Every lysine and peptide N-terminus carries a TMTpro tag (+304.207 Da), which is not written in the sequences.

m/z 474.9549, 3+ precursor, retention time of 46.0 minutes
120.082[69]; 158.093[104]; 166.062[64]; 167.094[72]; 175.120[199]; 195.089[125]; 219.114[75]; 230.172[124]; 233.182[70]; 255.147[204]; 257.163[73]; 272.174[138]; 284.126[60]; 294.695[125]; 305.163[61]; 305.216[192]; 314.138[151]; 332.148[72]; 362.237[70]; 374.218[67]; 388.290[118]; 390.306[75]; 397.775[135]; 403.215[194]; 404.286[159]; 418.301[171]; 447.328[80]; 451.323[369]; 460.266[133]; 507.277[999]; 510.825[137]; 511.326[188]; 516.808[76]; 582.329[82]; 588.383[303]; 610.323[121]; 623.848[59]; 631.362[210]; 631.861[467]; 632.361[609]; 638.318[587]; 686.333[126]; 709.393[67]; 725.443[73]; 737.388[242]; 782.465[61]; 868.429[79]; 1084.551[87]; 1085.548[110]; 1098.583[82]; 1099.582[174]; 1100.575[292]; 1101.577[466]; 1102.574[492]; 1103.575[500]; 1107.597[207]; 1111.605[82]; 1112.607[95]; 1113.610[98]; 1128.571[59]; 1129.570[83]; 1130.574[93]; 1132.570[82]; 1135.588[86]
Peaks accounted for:
y1-NH3+ 158.09
y1+ 175.12
y2-NH3+ 255.15
y2+ 272.17
cleaved tag 305.22
b2++ 397.78
y3+ 403.22
b4++ 510.83
y6+ 686.33
Peptide call: KGPEMPR
Assignment confidence: 0.90
Also possible: -
Precursor error: +8.3 ppm
Bonds covered: 5 of 6
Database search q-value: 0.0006
Protein: Serine/threonine-protein kinase LMTK3 (Lmtk3, Q5XJV6)
Precursor neutral mass: 1421.843 Da

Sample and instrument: Sample: Mus musculus. Sample details: run type: fraction series; material: hippocampus; fraction: 1. Digestion of the proteins employed trypsin. Instrument used: Orbitrap Exploris 480. Fragmentation used: HCD.